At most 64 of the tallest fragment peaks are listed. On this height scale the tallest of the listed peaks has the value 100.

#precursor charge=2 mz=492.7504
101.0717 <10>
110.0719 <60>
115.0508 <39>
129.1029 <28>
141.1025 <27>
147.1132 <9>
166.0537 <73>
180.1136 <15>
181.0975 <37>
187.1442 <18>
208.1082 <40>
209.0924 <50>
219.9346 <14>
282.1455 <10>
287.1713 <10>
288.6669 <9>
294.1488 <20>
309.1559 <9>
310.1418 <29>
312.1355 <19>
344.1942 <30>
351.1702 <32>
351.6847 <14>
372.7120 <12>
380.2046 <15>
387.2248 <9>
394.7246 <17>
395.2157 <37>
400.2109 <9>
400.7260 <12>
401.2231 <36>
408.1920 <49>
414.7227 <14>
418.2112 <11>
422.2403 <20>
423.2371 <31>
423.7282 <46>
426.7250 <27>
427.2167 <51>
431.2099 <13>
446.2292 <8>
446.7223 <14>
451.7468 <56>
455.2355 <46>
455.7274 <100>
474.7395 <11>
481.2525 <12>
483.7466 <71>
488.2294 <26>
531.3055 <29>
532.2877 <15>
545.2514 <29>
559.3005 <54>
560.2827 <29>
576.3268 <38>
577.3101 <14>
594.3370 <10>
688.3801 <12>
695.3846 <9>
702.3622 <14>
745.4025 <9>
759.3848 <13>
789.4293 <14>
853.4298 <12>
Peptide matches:
1) QPTLHK[GG]M[Oxidation] [99%]
Calculated mass: 983.4859 Da
Backbone bonds with an ion: 4 of 6
Measured neutral mass: 983.486 Da
Specificity: one end was not made by the enzyme
Peaks accounted for:
101.0717 <10> [a1]
110.0719 <60> [imm. H]
115.0508 <39> [n/a]
129.1029 <28> [n/a]
141.1025 <27> [n/a]
147.1132 <9> [n/a]
166.0537 <73> [y1]
180.1136 <15> [n/a]
181.0975 <37> [n/a]
187.1442 <18> [n/a]
208.1082 <40> [b2-H2O]
209.0924 <50> [b2-NH3]
219.9346 <14> [n/a]
282.1455 <10> [n/a]
287.1713 <10> [n/a]
288.6669 <9> [n/a]
294.1488 <20> [n/a]
309.1559 <9> [b3-H2O]
310.1418 <29> [b3-NH3]
312.1355 <19> [n/a]
344.1942 <30> [y2-CH4SO]
351.1702 <32> [n/a]
351.6847 <14> [n/a]
372.7120 <12> [n/a]
380.2046 <15> [n/a]
387.2248 <9> [n/a]
394.7246 <17> [n/a]
395.2157 <37> [n/a]
400.2109 <9> [n/a]
400.7260 <12> [n/a]
401.2231 <36> [b6-H2O 2+]
408.1920 <49> [y2]
414.7227 <14> [n/a]
418.2112 <11> [n/a]
422.2403 <20> [b4-H2O]
423.2371 <31> [n/a]
423.7282 <46> [n/a]
426.7250 <27> [n/a]
427.2167 <51> [n/a]
431.2099 <13> [n/a]
446.2292 <8> [n/a]
446.7223 <14> [n/a]
451.7468 <56> [n/a]
455.2355 <46> [n/a]
455.7274 <100> [n/a]
474.7395 <11> [n/a]
481.2525 <12> [y3-CH4SO]
483.7466 <71> [precursor-H2O 2+]
488.2294 <26> [n/a]
531.3055 <29> [n/a]
532.2877 <15> [n/a]
545.2514 <29> [y3]
559.3005 <54> [b5-H2O]
560.2827 <29> [b5-NH3]
576.3268 <38> [n/a]
577.3101 <14> [b5]
594.3370 <10> [y4-CH4SO]
688.3801 <12> [n/a]
695.3846 <9> [y5-CH4SO]
702.3622 <14> [n/a]
745.4025 <9> [n/a]
759.3848 <13> [y5]
789.4293 <14> [n/a]
853.4298 <12> [n/a]

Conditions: The sample was prepared from Homo sapiens. Enzyme: trypsin. Note that the data were acquired on Q Exactive with HCD fragmentation.